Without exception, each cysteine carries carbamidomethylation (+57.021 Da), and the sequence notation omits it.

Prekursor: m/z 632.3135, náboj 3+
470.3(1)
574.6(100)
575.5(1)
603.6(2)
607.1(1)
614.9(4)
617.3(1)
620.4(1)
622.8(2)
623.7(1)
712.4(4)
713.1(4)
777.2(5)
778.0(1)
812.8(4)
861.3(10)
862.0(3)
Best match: SSPAEGDPTVHKKEQER, 90%
PTMs: none; Protein's organism: Bacillus subtilis; Precursor neutral mass: 1893.919 Da
Annotation:
ion	m/z
y12++	712.4
y13++	777.2
y14++	812.8
y15+++ or b16+++	574.6
y15++ or b16++	861.3

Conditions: The material is from Bacillus subtilis subsp. subtilis str. 168. Sample details: strain: 168 trp+; material: cells (intracellular proteins); extract: Arg-C digest; method: LTQ Orbitrap Elite, CID. Which fragmentation method? CID. The fragment scans are low resolution (about ±0.5 m/z).